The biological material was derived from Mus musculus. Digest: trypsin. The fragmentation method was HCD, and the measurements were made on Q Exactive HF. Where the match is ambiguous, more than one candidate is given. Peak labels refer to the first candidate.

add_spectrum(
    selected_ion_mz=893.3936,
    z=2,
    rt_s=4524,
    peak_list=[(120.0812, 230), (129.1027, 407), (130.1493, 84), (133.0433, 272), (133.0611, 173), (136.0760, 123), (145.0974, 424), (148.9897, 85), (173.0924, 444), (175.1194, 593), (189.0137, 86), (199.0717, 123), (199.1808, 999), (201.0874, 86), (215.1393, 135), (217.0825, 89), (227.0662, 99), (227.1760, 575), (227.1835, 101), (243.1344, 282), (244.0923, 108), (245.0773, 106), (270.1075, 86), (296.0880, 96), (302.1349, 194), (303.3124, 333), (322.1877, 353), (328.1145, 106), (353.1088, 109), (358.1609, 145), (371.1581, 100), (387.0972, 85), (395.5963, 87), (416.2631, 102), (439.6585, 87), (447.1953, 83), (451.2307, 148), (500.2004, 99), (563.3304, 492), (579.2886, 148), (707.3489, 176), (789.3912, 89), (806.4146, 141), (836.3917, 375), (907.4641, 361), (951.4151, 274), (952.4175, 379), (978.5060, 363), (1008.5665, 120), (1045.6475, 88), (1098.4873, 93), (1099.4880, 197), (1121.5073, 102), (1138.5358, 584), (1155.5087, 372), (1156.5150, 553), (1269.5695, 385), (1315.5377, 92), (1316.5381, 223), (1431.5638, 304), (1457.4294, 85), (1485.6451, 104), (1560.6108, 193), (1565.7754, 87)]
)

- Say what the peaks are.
  y1	175.1194
y2	322.1877
y3	451.2307
y4	579.2886
y5	707.3489
y6	836.3917
y7	951.4151
y8	1098.4873
y9	1155.5087
y10	1315.5377
b2	227.1760
a2	199.1808
internal LED	358.1609
immonium F	120.0812
immonium C(cam)	133.0433

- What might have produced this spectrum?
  {"ILEDC[+57.0215]GFDEQQEFR": "99%"}

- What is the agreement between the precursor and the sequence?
  Calculated m/z: 893.3911; error: +2.8 ppm.